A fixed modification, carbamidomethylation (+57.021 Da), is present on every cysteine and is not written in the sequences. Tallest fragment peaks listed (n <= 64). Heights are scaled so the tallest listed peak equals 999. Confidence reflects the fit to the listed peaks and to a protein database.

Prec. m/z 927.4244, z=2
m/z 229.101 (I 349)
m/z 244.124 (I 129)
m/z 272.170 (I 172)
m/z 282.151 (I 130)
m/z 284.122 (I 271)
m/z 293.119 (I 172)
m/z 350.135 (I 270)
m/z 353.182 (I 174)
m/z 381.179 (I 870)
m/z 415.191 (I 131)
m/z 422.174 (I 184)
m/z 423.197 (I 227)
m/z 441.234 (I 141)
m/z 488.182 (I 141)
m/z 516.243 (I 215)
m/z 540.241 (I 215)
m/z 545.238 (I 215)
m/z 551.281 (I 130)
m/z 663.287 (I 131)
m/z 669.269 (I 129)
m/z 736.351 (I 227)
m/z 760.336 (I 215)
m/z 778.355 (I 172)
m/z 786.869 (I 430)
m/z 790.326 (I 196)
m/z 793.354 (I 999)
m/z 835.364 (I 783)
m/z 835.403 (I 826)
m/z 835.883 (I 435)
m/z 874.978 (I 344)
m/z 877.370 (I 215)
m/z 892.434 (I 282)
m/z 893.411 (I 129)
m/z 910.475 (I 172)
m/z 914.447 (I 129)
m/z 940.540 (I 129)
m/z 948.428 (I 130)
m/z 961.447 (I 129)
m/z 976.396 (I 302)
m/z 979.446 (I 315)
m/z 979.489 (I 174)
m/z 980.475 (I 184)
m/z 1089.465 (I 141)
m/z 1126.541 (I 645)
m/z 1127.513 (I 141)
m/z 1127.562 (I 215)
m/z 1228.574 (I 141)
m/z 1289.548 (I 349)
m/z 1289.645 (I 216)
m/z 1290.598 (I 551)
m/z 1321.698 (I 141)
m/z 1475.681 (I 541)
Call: (ac)-AAPPGEYFSVGSQVSCR, 0.99
Theoretical neutral mass: 1852.8414 Da | Bond coverage: 9 of 16 | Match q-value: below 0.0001 | Protein: Protein LSM12 (LSM12, Q3MHD2) | Protein's organism: Homo sapiens | Order not shown by the fragments: A1-A2, G5-Y7, S12-V14, S15-R17
Interpreted peaks: 282.151 = b3; 350.135 = internal GEY; 381.179 = internal PPGE; 422.174 = y3; 736.351 = y6; 778.355 = y14-NH3(2+); 786.869 = y14(2+); 793.354 = y7; 835.403 = y15(2+); 892.434 = y8; 961.447 = y9-H2O; 979.446 = y9; 1126.541 = y10; 1475.681 = y13

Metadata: This sample is of Homo sapiens origin. Recorded for this sample: material: induced pluripotent stem cells; strain: 32R1-P32. Digestion enzyme: trypsin. The mass spectrometer was TripleTOF 5600.